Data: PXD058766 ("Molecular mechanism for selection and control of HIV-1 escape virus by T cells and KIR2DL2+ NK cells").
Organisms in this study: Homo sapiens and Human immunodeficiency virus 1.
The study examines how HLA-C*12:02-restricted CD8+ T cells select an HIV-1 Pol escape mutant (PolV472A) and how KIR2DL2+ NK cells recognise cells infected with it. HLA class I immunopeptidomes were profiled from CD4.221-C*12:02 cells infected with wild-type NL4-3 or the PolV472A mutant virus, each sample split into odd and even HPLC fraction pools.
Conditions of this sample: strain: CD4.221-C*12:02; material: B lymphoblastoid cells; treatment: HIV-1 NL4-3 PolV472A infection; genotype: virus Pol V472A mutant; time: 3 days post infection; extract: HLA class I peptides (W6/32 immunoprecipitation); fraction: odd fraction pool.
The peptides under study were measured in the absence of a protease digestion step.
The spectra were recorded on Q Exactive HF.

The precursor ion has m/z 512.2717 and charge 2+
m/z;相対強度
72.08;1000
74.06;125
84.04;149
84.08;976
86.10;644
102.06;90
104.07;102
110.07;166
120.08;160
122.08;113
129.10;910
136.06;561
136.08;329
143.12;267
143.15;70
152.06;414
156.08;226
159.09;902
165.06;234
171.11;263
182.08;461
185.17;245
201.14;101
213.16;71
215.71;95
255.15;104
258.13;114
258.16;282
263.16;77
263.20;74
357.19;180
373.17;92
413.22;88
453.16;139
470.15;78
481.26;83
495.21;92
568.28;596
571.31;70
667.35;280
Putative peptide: VAWVGQQVH
Confidence: confident
Other candidates: nothing close
Mods: none | Precursor mass error: -0.9 ppm | Matched intensity: 38% | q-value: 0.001 | From protein: ADP-ribosylation factor-like protein 6-interacting protein 1 (ARL6IP1, Q15041) | Protein's organism: Homo sapiens | Order not fixed by the main ion series: V1-A2, G5-Q7
Assignments: 72.08 immonium V; 159.09 immonium W; 568.28 y5; 667.35 y6; 143.12 a2; 171.11 b2; 156.08 y1; 357.19 b3; 110.07 immonium H; 84.04 immonium Q-NH3; 255.15 y2; 413.22 int. VGQQ